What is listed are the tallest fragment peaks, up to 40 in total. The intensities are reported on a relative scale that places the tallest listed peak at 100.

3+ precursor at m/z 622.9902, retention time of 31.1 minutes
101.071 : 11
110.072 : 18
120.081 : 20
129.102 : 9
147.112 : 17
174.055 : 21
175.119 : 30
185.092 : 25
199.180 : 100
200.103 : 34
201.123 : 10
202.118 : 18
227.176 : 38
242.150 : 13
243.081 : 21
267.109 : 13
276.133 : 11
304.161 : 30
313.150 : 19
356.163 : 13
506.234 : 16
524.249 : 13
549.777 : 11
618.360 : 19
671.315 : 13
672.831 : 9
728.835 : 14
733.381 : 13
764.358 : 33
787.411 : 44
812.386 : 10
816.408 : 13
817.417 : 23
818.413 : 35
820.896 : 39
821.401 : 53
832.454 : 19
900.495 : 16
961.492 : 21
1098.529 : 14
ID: IIIADNEHEVDSGSVIR (99%)
Chemical formula: C79H131N23O29
Bonds covered: 10 of 16
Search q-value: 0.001
Measured neutral mass: 1865.949 Da
Residues the ladder does not order: N6-E7, S12-I16
Explained peaks: 199.180 = a2 | 821.401 = y15++ iso1 | 820.896 = y15++ | 227.176 = b2 | 764.358 = y14++ | 175.119 = y1 | 961.492 = y9 | 832.454 = y8 | 618.360 = y6 | 110.072 = imm H | 728.835 = y13++ | 733.381 = y7 | 671.315 = y12++ | 267.109 = internal EH | 549.777 = y10++ | 812.386 = y15-NH3++

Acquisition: For digestion, trypsin was used. Spectra were acquired by HCD fragmentation; the instrument was Q Exactive HF.